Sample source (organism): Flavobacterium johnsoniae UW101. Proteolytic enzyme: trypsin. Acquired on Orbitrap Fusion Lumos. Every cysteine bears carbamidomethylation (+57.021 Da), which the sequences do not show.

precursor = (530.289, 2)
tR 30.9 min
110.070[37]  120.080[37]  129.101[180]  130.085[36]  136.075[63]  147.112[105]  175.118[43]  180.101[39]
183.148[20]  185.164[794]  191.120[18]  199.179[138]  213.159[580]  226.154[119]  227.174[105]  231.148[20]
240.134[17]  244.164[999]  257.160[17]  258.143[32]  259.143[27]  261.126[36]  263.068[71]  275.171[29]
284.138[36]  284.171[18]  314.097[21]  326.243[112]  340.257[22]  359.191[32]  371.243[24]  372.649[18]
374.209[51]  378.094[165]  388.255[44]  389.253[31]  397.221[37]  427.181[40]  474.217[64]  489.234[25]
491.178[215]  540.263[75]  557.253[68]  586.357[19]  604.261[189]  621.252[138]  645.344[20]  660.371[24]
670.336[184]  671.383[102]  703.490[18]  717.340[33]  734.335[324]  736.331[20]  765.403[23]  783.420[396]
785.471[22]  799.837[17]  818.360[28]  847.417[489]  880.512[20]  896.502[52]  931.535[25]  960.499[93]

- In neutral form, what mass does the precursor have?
  1058.563 Da. Working: subtract the proton mass 1.00728 from the m/z, then multiply by 2.

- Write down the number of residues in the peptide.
  Number of residues: 9.

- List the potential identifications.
  VLLLM[Oxidation]DDPK
Posterior probability: 99%

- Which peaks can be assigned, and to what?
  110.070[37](unknown)  120.080[37](unknown)  129.101[180](y1-H2O)  130.085[36](y1-NH3)  136.075[63](unknown)  147.112[105](y1)  175.118[43](unknown)  180.101[39](unknown)
183.148[20](unknown)  185.164[794](a2)  191.120[18](unknown)  199.179[138](int LL-CO)  213.159[580](b2)  226.154[119](y2-H2O)  227.174[105](int LL)  231.148[20](unknown)
240.134[17](unknown)  244.164[999](y2)  257.160[17](unknown)  258.143[32](unknown)  259.143[27](unknown)  261.126[36](int LM[Oxidation])  263.068[71](int M[Oxidation]D)  275.171[29](unknown)
284.138[36](unknown)  284.171[18](unknown)  314.097[21](unknown)  326.243[112](b3)  340.257[22](int LLL)  359.191[32](y3)  371.243[24](unknown)  372.649[18](unknown)
374.209[51](int LLM[Oxidation])  378.094[165](int M[Oxidation]DD)  388.255[44](unknown)  389.253[31](unknown)  397.221[37](unknown)  427.181[40](unknown)  474.217[64](y4)  489.234[25](int LLM[Oxidation]D)
491.178[215](int LM[Oxidation]DD)  540.263[75](unknown)  557.253[68](y5-CH4SO)  586.357[19](b5)  604.261[189](unknown)  621.252[138](y5)  645.344[20](unknown)  660.371[24](unknown)
670.336[184](y6-CH4SO)  671.383[102](unknown)  703.490[18](unknown)  717.340[33](unknown)  734.335[324](y6)  736.331[20](unknown)  765.403[23](unknown)  783.420[396](y7-CH4SO)
785.471[22](unknown)  799.837[17](unknown)  818.360[28](unknown)  847.417[489](y7)  880.512[20](unknown)  896.502[52](y8-CH4SO)  931.535[25](unknown)  960.499[93](y8)